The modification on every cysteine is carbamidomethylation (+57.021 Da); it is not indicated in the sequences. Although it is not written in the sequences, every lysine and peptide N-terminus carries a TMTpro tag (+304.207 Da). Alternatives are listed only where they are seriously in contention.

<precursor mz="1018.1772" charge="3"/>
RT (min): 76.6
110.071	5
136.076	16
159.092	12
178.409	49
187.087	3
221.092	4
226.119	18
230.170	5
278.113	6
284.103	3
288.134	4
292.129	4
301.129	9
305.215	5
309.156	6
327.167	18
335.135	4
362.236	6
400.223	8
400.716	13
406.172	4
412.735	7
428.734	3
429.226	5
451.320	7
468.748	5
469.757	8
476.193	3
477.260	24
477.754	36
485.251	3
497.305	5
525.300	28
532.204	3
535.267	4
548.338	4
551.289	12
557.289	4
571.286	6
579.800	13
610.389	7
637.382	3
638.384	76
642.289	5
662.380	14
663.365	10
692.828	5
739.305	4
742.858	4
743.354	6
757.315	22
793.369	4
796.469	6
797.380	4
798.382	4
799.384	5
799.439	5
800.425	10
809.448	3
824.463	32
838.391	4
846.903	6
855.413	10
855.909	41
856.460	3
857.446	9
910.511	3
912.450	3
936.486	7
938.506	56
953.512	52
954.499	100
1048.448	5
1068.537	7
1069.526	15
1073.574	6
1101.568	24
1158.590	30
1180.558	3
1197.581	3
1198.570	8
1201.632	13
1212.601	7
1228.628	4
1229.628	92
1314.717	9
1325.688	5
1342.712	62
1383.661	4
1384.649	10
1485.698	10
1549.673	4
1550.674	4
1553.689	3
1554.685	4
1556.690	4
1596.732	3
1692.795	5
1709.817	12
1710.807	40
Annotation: 954.50 -> y6, 1229.63 -> b8, 638.38 -> b3, 1342.71 -> b9, 938.51 -> b5, 855.91 -> y12 2+, 1710.81 -> y12, 477.75 -> y6 2+, 824.46 -> b4, 1158.59 -> b7, 525.30 -> b2, 1101.57 -> b6, 757.32 -> int(PQTWED), 226.12 -> int(PQ), 327.17 -> int(PQT), 136.08 -> Y immonium, 1069.53 -> y7, 400.72 -> y4 2+, 1201.63 -> a8, 159.09 -> W immonium, 663.37 -> y3, 1384.65 -> y9, 800.43 -> y4, 1485.70 -> y10, 1314.72 -> a9, 301.13 -> int(WN), 857.45 -> y5, 1198.57 -> y8, 610.39 -> a3, 1212.60 -> b8-NH3, 451.32 -> y1, 936.49 -> y6-H2O, 1073.57 -> a6, 743.35 -> y10 2+, 846.90 -> y12-H2O 2+, 278.11 -> int(NY), 309.16 -> int(PQT-H2O), 362.24 -> b1, 796.47 -> a4, 1692.80 -> y12-H2O, 642.29 -> int(PQTWE), 692.83 -> y9 2+, 1325.69 -> b9-NH3, 110.07 -> H immonium, 497.31 -> a2, 305.22 -> cleaved tag, 468.75 -> y6-H2O 2+, 429.23 -> y5 2+, 335.14 -> int(NYG), 798.38 -> y11-H2O 2+, 548.34 -> y2-H2O, 288.13 -> int(TW), 292.13 -> int(YGA), 535.27 -> y7 2+, 406.17 -> int(NYGA), 221.09 -> int(YG), 910.51 -> a5, 532.20 -> int(TWED), 1180.56 -> y8-H2O, 912.45 -> y13 2+, 1596.73 -> y11-NH3
Top hit: GYIWNYGAIPQTWEDPGHN(-17.03)DK
Confidence in the match: medium, 70%
Neutral mass: 3051.510 Da

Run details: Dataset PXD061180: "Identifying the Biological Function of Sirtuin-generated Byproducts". The analysed material came from Homo sapiens. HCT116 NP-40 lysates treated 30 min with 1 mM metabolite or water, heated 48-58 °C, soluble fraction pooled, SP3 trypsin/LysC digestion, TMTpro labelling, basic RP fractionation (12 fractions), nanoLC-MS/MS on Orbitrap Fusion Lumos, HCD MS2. Conditions of this sample: strain: HCT116; material: cell lysate; extract: soluble fraction after 48-58 °C heat gradient; multiplexed treatments: water control, O-acetyl-ADP-ribose, ADP-ribose, nicotinamide, NAD, AMP (1 mM each). Peptides were generated by digestion with trypsin. MS/MS on Orbitrap Fusion Lumos, fragmentation by HCD.